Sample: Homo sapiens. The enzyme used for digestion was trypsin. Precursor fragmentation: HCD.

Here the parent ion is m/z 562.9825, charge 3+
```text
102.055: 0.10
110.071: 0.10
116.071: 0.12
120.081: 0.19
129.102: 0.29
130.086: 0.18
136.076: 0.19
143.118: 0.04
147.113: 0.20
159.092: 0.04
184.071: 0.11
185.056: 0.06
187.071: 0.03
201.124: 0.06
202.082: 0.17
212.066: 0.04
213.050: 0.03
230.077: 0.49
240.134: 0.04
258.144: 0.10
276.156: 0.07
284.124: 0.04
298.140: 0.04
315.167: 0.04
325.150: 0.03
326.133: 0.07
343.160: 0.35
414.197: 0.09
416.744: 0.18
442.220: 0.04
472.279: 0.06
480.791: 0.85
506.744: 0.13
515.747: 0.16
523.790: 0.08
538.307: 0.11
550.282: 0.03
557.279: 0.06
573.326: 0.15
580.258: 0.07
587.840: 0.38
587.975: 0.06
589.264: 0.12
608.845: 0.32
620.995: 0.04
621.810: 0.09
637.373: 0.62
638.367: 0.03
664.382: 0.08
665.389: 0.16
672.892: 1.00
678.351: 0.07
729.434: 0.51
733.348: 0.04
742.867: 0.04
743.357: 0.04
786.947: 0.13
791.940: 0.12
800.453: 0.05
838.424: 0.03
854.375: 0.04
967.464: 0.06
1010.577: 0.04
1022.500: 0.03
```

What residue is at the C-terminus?
K, lysine.

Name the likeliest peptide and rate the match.
NDLAVVDVRIGMTRK (very strong)

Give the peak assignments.
147.113: y1 | 480.791: y8^2 | 538.307: y9^2 | 587.840: y10^2 | 637.373: y11^2 | 672.892: y12^2 | 729.434: y13^2 | 786.947: y14^2 | 230.077: b2 | 343.160: b3 | 414.197: b4 | 129.102: y1-H2O | 130.086: y1-NH3 | 472.279: y8-NH3^2 | 664.382: y12-NH3^2 | 212.066: b2-H2O | 213.050: b2-NH3 | 325.150: b3-H2O | 326.133: b3-NH3 | 202.082: a2 | 315.167: a3